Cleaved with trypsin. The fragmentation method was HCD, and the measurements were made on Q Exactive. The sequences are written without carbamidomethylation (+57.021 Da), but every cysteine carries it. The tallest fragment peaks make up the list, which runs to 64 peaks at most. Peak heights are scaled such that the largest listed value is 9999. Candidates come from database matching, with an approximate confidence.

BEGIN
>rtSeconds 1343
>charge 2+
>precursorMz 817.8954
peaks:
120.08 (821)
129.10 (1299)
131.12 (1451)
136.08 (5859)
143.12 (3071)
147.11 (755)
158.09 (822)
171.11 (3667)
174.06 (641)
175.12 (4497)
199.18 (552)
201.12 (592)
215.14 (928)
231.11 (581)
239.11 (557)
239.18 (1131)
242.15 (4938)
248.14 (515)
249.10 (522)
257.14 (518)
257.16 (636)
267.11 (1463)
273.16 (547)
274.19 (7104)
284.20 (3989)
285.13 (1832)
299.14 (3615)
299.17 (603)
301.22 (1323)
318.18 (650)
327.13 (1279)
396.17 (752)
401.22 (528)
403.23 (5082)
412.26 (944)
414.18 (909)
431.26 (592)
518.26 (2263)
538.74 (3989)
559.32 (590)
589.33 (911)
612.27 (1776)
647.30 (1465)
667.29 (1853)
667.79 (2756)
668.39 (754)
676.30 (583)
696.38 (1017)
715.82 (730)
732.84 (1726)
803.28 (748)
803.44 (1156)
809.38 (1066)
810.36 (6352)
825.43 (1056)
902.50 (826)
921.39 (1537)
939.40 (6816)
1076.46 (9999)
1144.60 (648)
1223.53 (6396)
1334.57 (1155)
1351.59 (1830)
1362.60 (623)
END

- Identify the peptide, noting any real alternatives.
  GLLQFHEYEDEVR, almost certain, 99%

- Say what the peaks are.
  imm(F) (120.08) | imm(Y) (136.08) | a2 (143.12) | y1-NH3 (158.09) | b2 (171.11) | y1 (175.12) | internal-HE-CO (239.11) | internal-LQ (242.15) | internal-HE-H2O (249.10) | internal-FH-CO (257.14) | y2-NH3 (257.16) | internal-HE (267.11) | y2 (274.19) | b3 (284.20) | internal-FH (285.13) | internal-FHE-H2O (396.17) | y3 (403.23) | b4 (412.26) | internal-FHE (414.18) | y4 (518.26) | y8 2+ (538.74) | b5 (559.32) | y9 2+ (612.27) | y5 (647.30) | y10-H2O 2+ (667.29) | y10-NH3 2+ (667.79) | a6 (668.39) | y10 2+ (676.30) | b6 (696.38) | y11 2+ (732.84) | parent-NH3 2+ (809.38) | y6 (810.36) | b7 (825.43) | y7-H2O (921.39) | y7 (939.40) | y8 (1076.46) | y9 (1223.53) | y10-NH3 (1334.57) | y10 (1351.59)